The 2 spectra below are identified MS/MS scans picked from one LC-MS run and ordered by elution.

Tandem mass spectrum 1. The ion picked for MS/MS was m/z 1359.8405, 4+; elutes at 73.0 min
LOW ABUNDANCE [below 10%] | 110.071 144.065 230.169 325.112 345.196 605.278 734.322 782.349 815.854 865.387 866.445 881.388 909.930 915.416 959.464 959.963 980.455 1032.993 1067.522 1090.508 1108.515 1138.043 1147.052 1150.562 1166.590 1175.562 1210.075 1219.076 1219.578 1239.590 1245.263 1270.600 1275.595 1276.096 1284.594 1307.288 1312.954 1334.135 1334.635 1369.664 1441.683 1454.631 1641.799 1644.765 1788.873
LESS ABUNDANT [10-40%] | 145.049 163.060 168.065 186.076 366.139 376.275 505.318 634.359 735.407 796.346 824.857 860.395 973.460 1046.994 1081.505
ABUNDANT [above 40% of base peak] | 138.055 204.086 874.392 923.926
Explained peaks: y1+ +K[+229.1629] = 376.275 | y2+ +E = 505.318 | y3+ +E = 634.359 | y4+ +T = 735.407 | y5+ +M = 866.445 | y7+ +SN = 1067.522 | y8+ +V = 1166.590 | y11+ +GSM = 1441.683 | y13+ +SL = 1641.799 | y14+ +F = 1788.873 | b1+ +[+229.1629]-D = 345.196 | b3+ +ME = 605.278 | b4+ +E = 734.322 | b5+ +F = 881.388 | b6+ +V = 980.455 | b7+ +Q = 1108.515 | b11+ = 1454.631 | b12++ +H = 796.346 | b13++ +G = 824.857 | b14++ +V = 874.392 | b15++ +V = 923.926 | b16++ +V = 973.460 | b17++ +F = 1046.994 | b18++ +S = 1090.508 | b19++ +L = 1147.052 | b20++ +G = 1175.562 | b21++ +S = 1219.076 | b22++ +M = 1284.594 | b23++ +V = 1334.135 | b13-H2O++ = 815.854 | b14-H2O++ = 865.387 | b15-NH3++ = 915.416 | b18-H2O++ = 1081.505 | b19-H2O++ = 1138.043 | b21-H2O++ = 1210.075 | b22-H2O++ = 1275.595 | b22-NH3++ = 1276.096 | HexNAc fragment = 138.055 | HexNAc fragment = 144.065 | HexNAc-2H2O = 168.065 | HexNAc-H2O = 186.076 | HexNAc = 204.086 | HexHexNAc = 366.139 | Y0+++ = 1245.263 | Y1+++ = 1312.954 | imm(H) = 110.071 | intact tag = 230.169 | b21++ isotope = 1219.578 | b23++ isotope = 1334.635
Peptide call: [+229.1629]-DMEEFVQSSGDHGVVVFSLGSMVSN[+1702.5813]MTEEK[+229.1629]
Match confidence: probable
Chemical formula: C218[13C]8H361N39[15N]2O105S3; Bond coverage: 24 of 29; Measured neutral mass: 5435.333 Da

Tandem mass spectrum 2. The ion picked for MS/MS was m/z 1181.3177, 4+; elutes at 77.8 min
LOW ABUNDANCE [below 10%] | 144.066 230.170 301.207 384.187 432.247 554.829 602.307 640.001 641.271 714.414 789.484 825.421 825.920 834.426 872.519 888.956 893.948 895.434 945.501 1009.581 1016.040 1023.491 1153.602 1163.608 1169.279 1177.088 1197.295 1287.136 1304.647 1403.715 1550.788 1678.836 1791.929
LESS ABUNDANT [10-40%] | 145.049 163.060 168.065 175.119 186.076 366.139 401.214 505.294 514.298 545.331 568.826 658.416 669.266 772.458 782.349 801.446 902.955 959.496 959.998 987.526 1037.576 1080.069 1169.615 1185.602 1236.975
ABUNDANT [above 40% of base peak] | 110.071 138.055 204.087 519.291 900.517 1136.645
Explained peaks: y1+ +R = 175.119 | y3+ +PE = 401.214 | y4+ +L = 514.298 | y6+ +SL = 714.414 | y7+ +S = 801.446 | y8+ +W = 987.526 | y20++ = 1185.602 | b1+ +[+229.1629]-A = 301.207 | b2+ +M = 432.247 | b3+ +L = 545.331 | b4+ +L = 658.416 | b5+ +N = 772.458 | b6+ +Q = 900.517 | b7+ +H = 1037.576 | b7++ = 519.291 | b8+ +V = 1136.645 | b8++ = 568.826 | b13++ = 834.426 | b14++ +H = 902.955 | b14+++ = 602.307 | b15++ +L = 959.496 | b15+++ = 640.001 | b16++ +L = 1016.040 | b17++ +Q = 1080.069 | b18++ +F = 1153.602 | y3-NH3+ = 384.187 | y20-NH3++ = 1177.088 | b13-H2O++ = 825.421 | b13-NH3++ = 825.920 | b14-H2O++ = 893.948 | a6+ = 872.519 | a7+ = 1009.581 | HexNAc fragment = 138.055 | HexNAc fragment = 144.066 | HexNAc-2H2O = 168.065 | HexNAc-H2O = 186.076 | HexNAc = 204.087 | HexHexNAc = 366.139 | Y0+++ = 1169.279 | Y1+++ = 1236.975 | int. PMESSH = 669.266 | imm(H) = 110.071 | intact tag = 230.170 | b15++ isotope = 959.998 | Y0+++ isotope = 1169.615
Peptide call: [+229.1629]-AMLLNQHVPMESSHLLQFVN[+1216.4229]WSSLLPER
Match confidence: probable
Chemical formula: C201[13C]4H326N43[15N]O78S2; Bond coverage: 20 of 27; Protein: Arylacetamide deacetylase (Aadac, Q99PG0); Measured neutral mass: 4721.242 Da

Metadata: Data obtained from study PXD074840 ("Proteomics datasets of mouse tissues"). The sample comes from Mus musculus. Experimental condition: strain: C57BL/6N; sex: male and female mixed in TMT set. The sample was digested using trypsin. Instrument = Orbitrap Exploris 240; fragmentation = HCD.